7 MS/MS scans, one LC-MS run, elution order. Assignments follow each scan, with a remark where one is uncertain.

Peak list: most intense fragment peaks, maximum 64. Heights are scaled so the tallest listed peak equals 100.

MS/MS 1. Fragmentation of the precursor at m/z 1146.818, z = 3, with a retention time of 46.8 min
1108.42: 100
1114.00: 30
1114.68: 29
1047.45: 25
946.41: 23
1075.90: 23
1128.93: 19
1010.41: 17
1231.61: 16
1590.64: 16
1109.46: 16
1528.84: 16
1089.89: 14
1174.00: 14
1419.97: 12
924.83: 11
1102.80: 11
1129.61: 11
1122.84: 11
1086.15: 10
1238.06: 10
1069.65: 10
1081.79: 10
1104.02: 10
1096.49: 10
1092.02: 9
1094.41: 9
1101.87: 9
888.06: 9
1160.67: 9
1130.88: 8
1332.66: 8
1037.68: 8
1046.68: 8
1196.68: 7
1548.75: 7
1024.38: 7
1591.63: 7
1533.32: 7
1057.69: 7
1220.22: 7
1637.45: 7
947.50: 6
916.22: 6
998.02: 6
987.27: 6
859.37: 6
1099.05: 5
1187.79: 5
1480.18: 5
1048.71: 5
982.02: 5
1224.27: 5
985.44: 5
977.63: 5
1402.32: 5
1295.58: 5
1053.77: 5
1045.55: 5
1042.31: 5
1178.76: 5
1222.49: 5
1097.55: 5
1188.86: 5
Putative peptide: SAGS[+79.9663]PS[+79.9663]SDQDEKQLGQDESTAITSEQNDILK (confidence 35%); else SAGS[+79.9663]PSS[+79.9663]DQDEKQLGQDESTAITSEQNDILK (confidence 35%); else S[+79.9663]AGSPSS[+79.9663]DQDEKQLGQDESTAITSEQNDILK (confidence 5%); else S[+79.9663]AGSPS[+79.9663]SDQDEKQLGQDESTAITSEQNDILK (confidence 5%)
These differ only in where the modification sits.
Species: Mus musculus
Fragment annotation for the first candidate:
1108.42: 100 = none
1114.00: 30 = precursor-H3PO4³⁺
1114.68: 29 = none
1047.45: 25 = y9
946.41: 23 = y8
1075.90: 23 = none
1128.93: 19 = none
1010.41: 17 = b18²⁺
1231.61: 16 = y11
1590.64: 16 = none
1109.46: 16 = none
1528.84: 16 = y27²⁺
1089.89: 14 = none
1174.00: 14 = y21²⁺
1419.97: 12 = none
924.83: 11 = y17²⁺
1102.80: 11 = none
1129.61: 11 = none
1122.84: 11 = none
1086.15: 10 = none
1238.06: 10 = b23-H2O²⁺
1069.65: 10 = none
1081.79: 10 = none
1104.02: 10 = none
1096.49: 10 = none
1092.02: 9 = none
1094.41: 9 = y29³⁺
1101.87: 9 = none
888.06: 9 = none
1160.67: 9 = y10
1130.88: 8 = none
1332.66: 8 = y12
1037.68: 8 = none
1046.68: 8 = none
1196.68: 7 = none
1548.75: 7 = y14
1024.38: 7 = none
1591.63: 7 = none
1533.32: 7 = none
1057.69: 7 = none
1220.22: 7 = none
1637.45: 7 = none
947.50: 6 = y8+i
916.22: 6 = none
998.02: 6 = none
987.27: 6 = none
859.37: 6 = y7
1099.05: 5 = none
1187.79: 5 = none
1480.18: 5 = none
1048.71: 5 = none
982.02: 5 = none
1224.27: 5 = none
985.44: 5 = none
977.63: 5 = none
1402.32: 5 = none
1295.58: 5 = y23²⁺
1053.77: 5 = b19²⁺
1045.55: 5 = none
1042.31: 5 = none
1178.76: 5 = none
1222.49: 5 = none
1097.55: 5 = none
1188.86: 5 = none

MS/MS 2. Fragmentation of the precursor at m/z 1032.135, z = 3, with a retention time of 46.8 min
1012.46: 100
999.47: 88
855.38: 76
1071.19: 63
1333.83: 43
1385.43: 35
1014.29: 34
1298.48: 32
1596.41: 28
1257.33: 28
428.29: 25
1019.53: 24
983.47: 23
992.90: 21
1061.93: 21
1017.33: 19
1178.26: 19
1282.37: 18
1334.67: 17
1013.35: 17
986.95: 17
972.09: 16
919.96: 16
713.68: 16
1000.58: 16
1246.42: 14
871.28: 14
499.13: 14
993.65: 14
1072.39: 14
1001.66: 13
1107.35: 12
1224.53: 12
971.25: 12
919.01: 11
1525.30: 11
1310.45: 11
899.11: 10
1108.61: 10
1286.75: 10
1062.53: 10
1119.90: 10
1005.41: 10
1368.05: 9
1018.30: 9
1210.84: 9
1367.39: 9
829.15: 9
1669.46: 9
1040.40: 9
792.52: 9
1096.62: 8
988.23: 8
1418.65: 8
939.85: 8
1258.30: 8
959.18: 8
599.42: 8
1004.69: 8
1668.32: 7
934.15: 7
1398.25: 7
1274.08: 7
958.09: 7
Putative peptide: LIDLEDSADVGEQPGEVGYSGS[+79.9663]PAEAPPSK (confidence 60%); else LIDLEDSADVGEQPGEVGYS[+79.9663]GSPAEAPPSK (confidence 25%); else another sequence or form (confidence 15%)
These differ only in where the modification sits.
Species: Mus musculus
Fragment annotation for the first candidate:
1012.46: 100 = y20²⁺
999.47: 88 = precursor-H3PO4³⁺
855.38: 76 = y17²⁺
1071.19: 63 = b10
1333.83: 43 = b26²⁺
1385.43: 35 = b13
1014.29: 34 = none
1298.48: 32 = b25²⁺
1596.41: 28 = none
1257.33: 28 = b12
428.29: 25 = y4
1019.53: 24 = none
983.47: 23 = none
992.90: 21 = none
1061.93: 21 = y21²⁺
1017.33: 19 = none
1178.26: 19 = none
1282.37: 18 = none
1334.67: 17 = none
1013.35: 17 = none
986.95: 17 = none
972.09: 16 = b9
919.96: 16 = none
713.68: 16 = y14²⁺
1000.58: 16 = none
1246.42: 14 = none
871.28: 14 = none
499.13: 14 = y5
993.65: 14 = none
1072.39: 14 = none
1001.66: 13 = none
1107.35: 12 = y11
1224.53: 12 = none
971.25: 12 = none
919.01: 11 = y18²⁺
1525.30: 11 = none
1310.45: 11 = none
899.11: 10 = none
1108.61: 10 = none
1286.75: 10 = none
1062.53: 10 = none
1119.90: 10 = y22²⁺
1005.41: 10 = none
1368.05: 9 = y27-H2O²⁺
1018.30: 9 = none
1210.84: 9 = none
1367.39: 9 = b13-H2O
829.15: 9 = none
1669.46: 9 = b16+i
1040.40: 9 = none
792.52: 9 = none
1096.62: 8 = none
988.23: 8 = none
1418.65: 8 = none
939.85: 8 = none
1258.30: 8 = b12+i
959.18: 8 = none
599.42: 8 = none
1004.69: 8 = none
1668.32: 7 = b16
934.15: 7 = none
1398.25: 7 = none
1274.08: 7 = none
958.09: 7 = none

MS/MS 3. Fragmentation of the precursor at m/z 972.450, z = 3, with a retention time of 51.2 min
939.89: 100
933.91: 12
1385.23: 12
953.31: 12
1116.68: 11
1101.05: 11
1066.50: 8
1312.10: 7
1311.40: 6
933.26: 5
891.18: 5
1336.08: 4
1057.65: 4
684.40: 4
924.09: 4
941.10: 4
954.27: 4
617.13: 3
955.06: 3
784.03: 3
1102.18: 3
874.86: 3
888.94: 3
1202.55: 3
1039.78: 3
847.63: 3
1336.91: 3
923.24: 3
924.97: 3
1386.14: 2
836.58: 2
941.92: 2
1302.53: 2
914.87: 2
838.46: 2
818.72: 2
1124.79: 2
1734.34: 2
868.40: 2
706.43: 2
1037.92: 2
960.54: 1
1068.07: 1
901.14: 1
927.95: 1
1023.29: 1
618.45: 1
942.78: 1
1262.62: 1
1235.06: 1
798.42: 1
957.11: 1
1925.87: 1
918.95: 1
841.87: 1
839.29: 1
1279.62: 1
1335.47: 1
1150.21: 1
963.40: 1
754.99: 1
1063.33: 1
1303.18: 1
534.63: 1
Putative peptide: LPLC[+57.0215]SLPGDPGDGPQTELQRS[+79.9663]PPEFQ (confidence 95%)
Theoretical neutral mass: 2914.3208 Da; Species: Mus musculus; Order not shown by the fragments: L1-L6, P7-D9, P10-D12, P14-R20, P22-E24
Fragment annotation:
939.89: 100 = precursor-H3PO4³⁺
933.91: 12 = none
1385.23: 12 = b25²⁺
953.31: 12 = b9
1116.68: 11 = y20²⁺
1101.05: 11 = b21-H3PO4²⁺
1066.50: 8 = b20²⁺
1312.10: 7 = none
1311.40: 6 = b24²⁺
933.26: 5 = none
891.18: 5 = none
1336.08: 4 = b25-H3PO4²⁺
1057.65: 4 = none
684.40: 4 = b6
924.09: 4 = none
941.10: 4 = none
954.27: 4 = b9+i
617.13: 3 = y5
955.06: 3 = none
784.03: 3 = y6
1102.18: 3 = none
874.86: 3 = none
888.94: 3 = none
1202.55: 3 = none
1039.78: 3 = none
847.63: 3 = y14²⁺
1336.91: 3 = none
923.24: 3 = y7-NH3
924.97: 3 = none
1386.14: 2 = none
836.58: 2 = none
941.92: 2 = none
1302.53: 2 = b24-H2O²⁺
914.87: 2 = none
838.46: 2 = none
818.72: 2 = y13²⁺
1124.79: 2 = none
1734.34: 2 = none
868.40: 2 = none
706.43: 2 = none
1037.92: 2 = none
960.54: 1 = none
1068.07: 1 = none
901.14: 1 = none
927.95: 1 = none
1023.29: 1 = none
618.45: 1 = none
942.78: 1 = none
1262.62: 1 = none
1235.06: 1 = none
798.42: 1 = none
957.11: 1 = none
1925.87: 1 = none
918.95: 1 = none
841.87: 1 = none
839.29: 1 = none
1279.62: 1 = none
1335.47: 1 = none
1150.21: 1 = none
963.40: 1 = none
754.99: 1 = none
1063.33: 1 = none
1303.18: 1 = none
534.63: 1 = none

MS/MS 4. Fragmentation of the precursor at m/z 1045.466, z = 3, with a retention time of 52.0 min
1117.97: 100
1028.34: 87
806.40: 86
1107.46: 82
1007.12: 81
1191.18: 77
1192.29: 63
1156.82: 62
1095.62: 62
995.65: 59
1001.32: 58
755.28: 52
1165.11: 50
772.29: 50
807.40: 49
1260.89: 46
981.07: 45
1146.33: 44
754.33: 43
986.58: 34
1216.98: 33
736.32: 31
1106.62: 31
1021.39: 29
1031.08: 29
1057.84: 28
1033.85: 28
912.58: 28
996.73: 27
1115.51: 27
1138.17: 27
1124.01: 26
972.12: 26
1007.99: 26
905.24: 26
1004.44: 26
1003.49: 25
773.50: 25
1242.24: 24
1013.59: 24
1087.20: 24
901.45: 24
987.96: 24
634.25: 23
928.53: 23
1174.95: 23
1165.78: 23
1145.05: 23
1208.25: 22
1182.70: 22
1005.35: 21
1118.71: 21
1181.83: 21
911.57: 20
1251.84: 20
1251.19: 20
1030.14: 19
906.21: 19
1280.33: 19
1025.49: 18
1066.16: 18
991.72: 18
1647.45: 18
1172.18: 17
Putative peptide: GSDELLSGSVLSS[+79.9663]PNSNMSGMVVTANGNDSK (confidence 45%); else GSDELLSGS[+79.9663]VLSSPNSNMSGMVVTANGNDSK (confidence 10%); else GSDELLSGSVLS[+79.9663]SPNSNMSGMVVTANGNDSK (confidence 10%); else GSDELLS[+79.9663]GSVLSSPNSNMSGMVVTANGNDSK (confidence 10%); else another sequence or form (confidence 25%)
These differ only in where the modification sits.
Fragment annotation for the first candidate:
1117.97: 100 = none
1028.34: 87 = none
806.40: 86 = y8 or y16²⁺
1107.46: 82 = none
1007.12: 81 = none
1191.18: 77 = none
1192.29: 63 = none
1156.82: 62 = none
1095.62: 62 = y21²⁺
995.65: 59 = y19²⁺
1001.32: 58 = none
755.28: 52 = none
1165.11: 50 = b23²⁺
772.29: 50 = none
807.40: 49 = none
1260.89: 46 = y25²⁺
981.07: 45 = none
1146.33: 44 = none
754.33: 43 = none
986.58: 34 = none
1216.98: 33 = y24²⁺
736.32: 31 = none
1106.62: 31 = b22-H2O²⁺
1021.39: 29 = none
1031.08: 29 = none
1057.84: 28 = none
1033.85: 28 = none
912.58: 28 = none
996.73: 27 = none
1115.51: 27 = b22²⁺
1138.17: 27 = none
1124.01: 26 = none
972.12: 26 = b19²⁺
1007.99: 26 = none
905.24: 26 = y9
1004.44: 26 = y10
1003.49: 25 = none
773.50: 25 = none
1242.24: 24 = b25-H2O²⁺
1013.59: 24 = none
1087.20: 24 = none
901.45: 24 = none
987.96: 24 = none
634.25: 23 = y6
928.53: 23 = b18²⁺
1174.95: 23 = none
1165.78: 23 = none
1145.05: 23 = y22²⁺
1208.25: 22 = y24-H2O²⁺
1182.70: 22 = none
1005.35: 21 = none
1118.71: 21 = none
1181.83: 21 = none
911.57: 20 = none
1251.84: 20 = none
1251.19: 20 = b25²⁺
1030.14: 19 = y20-H2O²⁺
906.21: 19 = y9+i
1280.33: 19 = none
1025.49: 18 = none
1066.16: 18 = b21²⁺
991.72: 18 = none
1647.45: 18 = none
1172.18: 17 = none

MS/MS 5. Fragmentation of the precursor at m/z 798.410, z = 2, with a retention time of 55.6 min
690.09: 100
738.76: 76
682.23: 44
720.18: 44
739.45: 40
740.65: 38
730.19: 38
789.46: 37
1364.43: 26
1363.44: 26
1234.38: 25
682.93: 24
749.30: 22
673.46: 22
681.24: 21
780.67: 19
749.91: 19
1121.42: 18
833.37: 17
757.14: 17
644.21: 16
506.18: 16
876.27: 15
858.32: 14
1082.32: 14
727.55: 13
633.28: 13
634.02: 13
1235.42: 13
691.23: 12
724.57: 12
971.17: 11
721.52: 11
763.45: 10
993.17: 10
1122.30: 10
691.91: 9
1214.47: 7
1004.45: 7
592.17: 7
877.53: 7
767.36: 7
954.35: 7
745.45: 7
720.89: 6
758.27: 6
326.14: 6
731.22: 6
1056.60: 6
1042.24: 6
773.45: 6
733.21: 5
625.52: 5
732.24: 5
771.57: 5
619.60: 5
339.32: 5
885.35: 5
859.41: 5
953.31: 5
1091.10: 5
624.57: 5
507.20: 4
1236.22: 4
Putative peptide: TLS[+79.9663]PLKIC[+57.0215]QLELT (confidence 95%)
Theoretical neutral mass: 1594.8041 Da; Species: Mus musculus; Order not shown by the fragments: T1-S3, P4-L5, L12-T13
Fragment annotation:
690.09: 100 = b12-H3PO4²⁺
738.76: 76 = b12²⁺ or y12-H2O²⁺
682.23: 44 = b11²⁺ or y11-H2O²⁺
720.18: 44 = b6
739.45: 40 = none
740.65: 38 = none
730.19: 38 = none
789.46: 37 = precursor-H2O²⁺
1364.43: 26 = y11-NH3
1363.44: 26 = b11
1234.38: 25 = b10
682.93: 24 = none
749.30: 22 = precursor-H3PO4²⁺
673.46: 22 = none
681.24: 21 = none
780.67: 19 = none
749.91: 19 = none
1121.42: 18 = b9
833.37: 17 = b7
757.14: 17 = none
644.21: 16 = none
506.18: 16 = none
876.27: 15 = y7
858.32: 14 = y7-H2O
1082.32: 14 = none
727.55: 13 = none
633.28: 13 = b11-H3PO4²⁺
634.02: 13 = none
1235.42: 13 = b10+i
691.23: 12 = none
724.57: 12 = none
971.17: 11 = none
721.52: 11 = none
763.45: 10 = y6
993.17: 10 = b8
1122.30: 10 = b9+i
691.91: 9 = none
1214.47: 7 = y10
1004.45: 7 = y8
592.17: 7 = b5
877.53: 7 = none
767.36: 7 = none
954.35: 7 = none
745.45: 7 = none
720.89: 6 = none
758.27: 6 = none
326.14: 6 = none
731.22: 6 = none
1056.60: 6 = none
1042.24: 6 = none
773.45: 6 = none
733.21: 5 = none
625.52: 5 = none
732.24: 5 = none
771.57: 5 = none
619.60: 5 = none
339.32: 5 = none
885.35: 5 = none
859.41: 5 = none
953.31: 5 = none
1091.10: 5 = none
624.57: 5 = none
507.20: 4 = none
1236.22: 4 = none

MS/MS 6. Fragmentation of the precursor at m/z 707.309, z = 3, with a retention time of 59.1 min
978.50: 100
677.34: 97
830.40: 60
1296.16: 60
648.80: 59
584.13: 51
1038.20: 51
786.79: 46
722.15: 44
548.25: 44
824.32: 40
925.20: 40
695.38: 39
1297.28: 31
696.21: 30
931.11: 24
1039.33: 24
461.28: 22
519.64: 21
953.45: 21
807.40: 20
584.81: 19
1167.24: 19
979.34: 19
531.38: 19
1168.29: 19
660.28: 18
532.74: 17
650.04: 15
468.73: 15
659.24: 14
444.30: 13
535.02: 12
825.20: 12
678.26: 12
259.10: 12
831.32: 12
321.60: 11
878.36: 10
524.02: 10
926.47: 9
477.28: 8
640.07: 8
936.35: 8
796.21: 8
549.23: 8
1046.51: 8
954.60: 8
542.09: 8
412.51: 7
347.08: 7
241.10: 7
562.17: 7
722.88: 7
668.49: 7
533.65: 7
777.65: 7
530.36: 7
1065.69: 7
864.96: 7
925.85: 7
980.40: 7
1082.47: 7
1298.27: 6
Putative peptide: [+42.0106]-MES[+79.9663]PTKEIEEFESNSLK (confidence 95%)
Theoretical neutral mass: 2118.9068 Da; Species: Mus musculus; Order not shown by the fragments: M1-K6, L16-K17
Fragment annotation:
978.50: 100 = b16-H2O²⁺
677.34: 97 = y6
830.40: 60 = b13²⁺
1296.16: 60 = none
648.80: 59 = b10²⁺
584.13: 51 = b9²⁺
1038.20: 51 = b8
786.79: 46 = b12²⁺
722.15: 44 = b11²⁺
548.25: 44 = y5
824.32: 40 = y7
925.20: 40 = b7
695.38: 39 = none
1297.28: 31 = none
696.21: 30 = none
931.11: 24 = b15²⁺
1039.33: 24 = b8+i
461.28: 22 = y4
519.64: 21 = b8²⁺
953.45: 21 = y8
807.40: 20 = y7-NH3
584.81: 19 = none
1167.24: 19 = b9
979.34: 19 = none
531.38: 19 = none
1168.29: 19 = none
660.28: 18 = y6-NH3
532.74: 17 = y9-H2O²⁺
650.04: 15 = none
468.73: 15 = none
659.24: 14 = y6-H2O
444.30: 13 = y4-NH3
535.02: 12 = b9-H3PO4²⁺
825.20: 12 = y7+i
678.26: 12 = y6+i
259.10: 12 = none
831.32: 12 = none
321.60: 11 = none
878.36: 10 = b14-H2O²⁺
524.02: 10 = none
926.47: 9 = none
477.28: 8 = y8²⁺
640.07: 8 = none
936.35: 8 = y8-NH3
796.21: 8 = b6
549.23: 8 = y5+i
1046.51: 8 = none
954.60: 8 = y8+i
542.09: 8 = none
412.51: 7 = none
347.08: 7 = y3
241.10: 7 = none
562.17: 7 = none
722.88: 7 = none
668.49: 7 = none
533.65: 7 = none
777.65: 7 = none
530.36: 7 = none
1065.69: 7 = none
864.96: 7 = none
925.85: 7 = none
980.40: 7 = none
1082.47: 7 = y9
1298.27: 6 = none

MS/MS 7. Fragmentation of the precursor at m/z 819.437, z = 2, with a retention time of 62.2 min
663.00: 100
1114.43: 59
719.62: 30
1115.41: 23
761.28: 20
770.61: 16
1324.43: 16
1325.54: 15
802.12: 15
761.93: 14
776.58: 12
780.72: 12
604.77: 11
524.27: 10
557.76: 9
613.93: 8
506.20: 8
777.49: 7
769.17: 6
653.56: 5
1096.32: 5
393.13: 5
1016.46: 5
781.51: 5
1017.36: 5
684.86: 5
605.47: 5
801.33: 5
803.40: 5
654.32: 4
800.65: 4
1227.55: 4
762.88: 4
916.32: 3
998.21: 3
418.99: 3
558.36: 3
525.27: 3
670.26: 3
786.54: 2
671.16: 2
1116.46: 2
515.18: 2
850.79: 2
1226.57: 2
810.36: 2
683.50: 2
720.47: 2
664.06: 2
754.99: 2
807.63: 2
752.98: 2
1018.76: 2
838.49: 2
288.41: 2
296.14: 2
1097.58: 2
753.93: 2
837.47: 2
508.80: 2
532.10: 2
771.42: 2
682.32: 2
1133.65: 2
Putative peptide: ISLPLPTFSS[+79.9663]LNLR (confidence 80%); else ISLPLPTFS[+79.9663]SLNLR (confidence 15%)
These differ only in where the modification sits.
Species: Mus musculus
Fragment annotation for the first candidate:
663.00: 100 = y11²⁺
1114.43: 59 = y9
719.62: 30 = y12²⁺
1115.41: 23 = y9+i
761.28: 20 = none
770.61: 16 = precursor-H3PO4²⁺
1324.43: 16 = y11
1325.54: 15 = y11+i
802.12: 15 = none
761.93: 14 = none
776.58: 12 = none
780.72: 12 = none
604.77: 11 = none
524.27: 10 = b5
557.76: 9 = y9²⁺
613.93: 8 = none
506.20: 8 = b5-H2O
777.49: 7 = none
769.17: 6 = y6
653.56: 5 = none
1096.32: 5 = y9-H2O
393.13: 5 = b4-H2O
1016.46: 5 = y9-H3PO4
781.51: 5 = none
1017.36: 5 = none
684.86: 5 = none
605.47: 5 = none
801.33: 5 = none
803.40: 5 = none
654.32: 4 = none
800.65: 4 = none
1227.55: 4 = y10
762.88: 4 = none
916.32: 3 = y7
998.21: 3 = none
418.99: 3 = none
558.36: 3 = none
525.27: 3 = b5+i
670.26: 3 = y12-H3PO4²⁺
786.54: 2 = none
671.16: 2 = none
1116.46: 2 = none
515.18: 2 = y4
850.79: 2 = none
1226.57: 2 = y11-H3PO4
810.36: 2 = precursor-H2O²⁺
683.50: 2 = none
720.47: 2 = none
664.06: 2 = none
754.99: 2 = none
807.63: 2 = none
752.98: 2 = none
1018.76: 2 = none
838.49: 2 = none
288.41: 2 = none
296.14: 2 = b3-H2O
1097.58: 2 = none
753.93: 2 = none
837.47: 2 = none
508.80: 2 = none
532.10: 2 = none
771.42: 2 = none
682.32: 2 = y5
1133.65: 2 = none

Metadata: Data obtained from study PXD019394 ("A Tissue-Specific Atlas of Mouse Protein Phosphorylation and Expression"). The sample comes from Mus musculus. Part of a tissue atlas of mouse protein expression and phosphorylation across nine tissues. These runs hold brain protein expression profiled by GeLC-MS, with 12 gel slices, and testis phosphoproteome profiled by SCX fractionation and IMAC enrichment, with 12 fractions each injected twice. Conditions of this sample: run type: fraction series; material: testis; extract: phosphopeptides, SCX-IMAC enrichment; fraction: 3. The proteins underwent trypsin digestion. Spectra were acquired by CID fragmentation; the instrument was LTQ Orbitrap. Fragment m/z values are accurate only to about 0.5.